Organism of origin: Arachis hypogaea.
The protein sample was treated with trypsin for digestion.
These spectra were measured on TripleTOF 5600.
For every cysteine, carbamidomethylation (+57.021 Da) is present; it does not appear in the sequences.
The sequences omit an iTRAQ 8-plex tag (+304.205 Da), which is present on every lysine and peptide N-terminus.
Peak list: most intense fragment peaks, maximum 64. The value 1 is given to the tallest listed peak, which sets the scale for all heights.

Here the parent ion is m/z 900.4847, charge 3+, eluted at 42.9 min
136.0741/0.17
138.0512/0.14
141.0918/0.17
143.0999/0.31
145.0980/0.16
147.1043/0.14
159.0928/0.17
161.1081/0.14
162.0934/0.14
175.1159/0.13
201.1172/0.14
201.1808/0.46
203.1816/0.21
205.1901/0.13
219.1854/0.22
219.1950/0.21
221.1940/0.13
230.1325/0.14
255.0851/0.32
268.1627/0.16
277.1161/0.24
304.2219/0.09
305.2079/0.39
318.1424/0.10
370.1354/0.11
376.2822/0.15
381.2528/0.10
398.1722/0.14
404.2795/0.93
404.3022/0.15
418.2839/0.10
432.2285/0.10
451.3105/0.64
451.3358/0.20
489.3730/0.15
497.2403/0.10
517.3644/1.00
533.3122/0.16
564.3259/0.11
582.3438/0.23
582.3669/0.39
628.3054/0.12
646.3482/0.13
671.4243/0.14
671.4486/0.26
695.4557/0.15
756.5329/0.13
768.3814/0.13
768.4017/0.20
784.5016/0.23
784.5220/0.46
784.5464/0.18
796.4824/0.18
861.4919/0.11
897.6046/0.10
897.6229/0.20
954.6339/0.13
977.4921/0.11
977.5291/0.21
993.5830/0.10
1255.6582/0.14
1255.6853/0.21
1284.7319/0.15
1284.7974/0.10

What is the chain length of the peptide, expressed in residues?
Residues: 21.

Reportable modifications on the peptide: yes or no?
Yes, modified as follows: oxidation on M17.

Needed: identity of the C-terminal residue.
K, lysine.

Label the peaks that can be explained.
- y1 +K, 451.3105
- y2 +M, 582.3669
- y3 +L, 695.4557
- y4 +T, 796.4824
- b1 +V, 404.2795
- b2 +L, 517.3644
- b4 +PG, 671.4486
- b5 +L, 784.5220
- b6 +L, 897.6046
- b7 +G, 954.6339
- b11, 1284.7319
- a1, 376.2822
- a2, 489.3730
- LPG internal, 268.1627

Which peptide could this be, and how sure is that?
VLPGLLGGSADLASSNM[+15.9949]TLMK
Estimated confidence: 99%
Lower-ranked matches: -

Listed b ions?
b1, b2, b4, b5, b6, b7 and b11.

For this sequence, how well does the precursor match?
We calculate m/z 900.5026, so the error is -19.8 ppm.

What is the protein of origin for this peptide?
transketolase (Ahy_A02g006335, A0A445EA33), residues 444 to 464.

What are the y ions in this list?
y1, y2, y3 and y4.